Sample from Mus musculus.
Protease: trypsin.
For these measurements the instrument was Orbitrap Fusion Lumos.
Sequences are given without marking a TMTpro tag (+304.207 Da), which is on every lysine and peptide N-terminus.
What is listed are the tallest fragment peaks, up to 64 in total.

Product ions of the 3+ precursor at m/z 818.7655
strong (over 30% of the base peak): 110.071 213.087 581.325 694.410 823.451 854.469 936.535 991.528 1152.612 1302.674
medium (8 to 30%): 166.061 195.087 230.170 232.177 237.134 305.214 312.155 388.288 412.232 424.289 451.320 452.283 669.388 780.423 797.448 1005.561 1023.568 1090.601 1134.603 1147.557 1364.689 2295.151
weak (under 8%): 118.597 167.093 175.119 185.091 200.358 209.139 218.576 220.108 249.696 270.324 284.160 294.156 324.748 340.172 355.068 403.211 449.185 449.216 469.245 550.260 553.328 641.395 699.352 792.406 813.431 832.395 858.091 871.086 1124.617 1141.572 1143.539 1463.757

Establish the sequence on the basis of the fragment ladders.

In neutral form, the 3+ precursor at m/z 818.7655 has a mass of 2453.275 Da.

y series (read from the C-terminus; start 19.018, water plus a proton):
y1 451.320: +432.302 = K(+304.21)
y ion 669.388: +218.068 = a gap (could be A + M(+15.99), or M + S, in either order)
y ion 797.448: +128.060 = Q
y ion 854.469: +57.021 = G
y ion 991.528: +137.059 = H
y ion 1090.601: +99.073 = V
y ion 1302.674: +212.073 = a gap (could be D + P, in either order)
From the final y ion to the full peptide (MH+): 1151.61 = a stretch of undetermined residues

The b-ion series, read from the N-terminus, with a start of 1.007 (one proton):
b1 452.283: +451.276 = F with the terminal +304.21
b2 581.325: +129.042 = E
b3 694.410: +113.085 = L/I
b4 823.451: +129.041 = E
b5 936.535: +113.084 = L/I
b6 1023.568: +87.033 = S
b7 1152.612: +129.044 = E
b9 1364.689: +212.077 = a gap (could be D + P, in either order)
b10 1463.757: +99.068 = V

Putting the steps together: FELELSE{212.077}VHGQ{218.068}K. This is not a full sequence. Leu and Ile weigh the same, so both are written L.

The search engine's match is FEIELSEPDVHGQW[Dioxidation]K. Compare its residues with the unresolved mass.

PD weighs 212.080, for the gap of 212.077.
W[Dioxidation] weighs 218.069, for the gap of 218.068.
The peptide's calculated mass is 2453.272 Da.

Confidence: 0.90
Peak assignments:
- 110.071: H immonium
- 167.093: HG-28 internal
- 185.091: PD-28 internal
- 195.087: HG internal
- 209.139: VH-28 internal
- 213.087: PD internal
- 237.134: VH internal
- 294.156: VHG internal
- 305.214: whole tag
- 312.155: PDV internal
- 424.289: a1
- 449.216: PDVH internal
- 451.320: y1
- 452.283: b1
- 553.328: a2
- 581.325: b2
- 669.388: y2
- 694.410: b3
- 780.423: y3-17
- 797.448: y3
- 823.451: b4
- 854.469: y4
- 936.535: b5
- 991.528: y5
- 1005.561: b6-18
- 1023.568: b6
- 1090.601: y6
- 1124.617: a7
- 1134.603: b7-18
- 1152.612: b7
- 1302.674: y8
- 1364.689: b9
- 1463.757: b10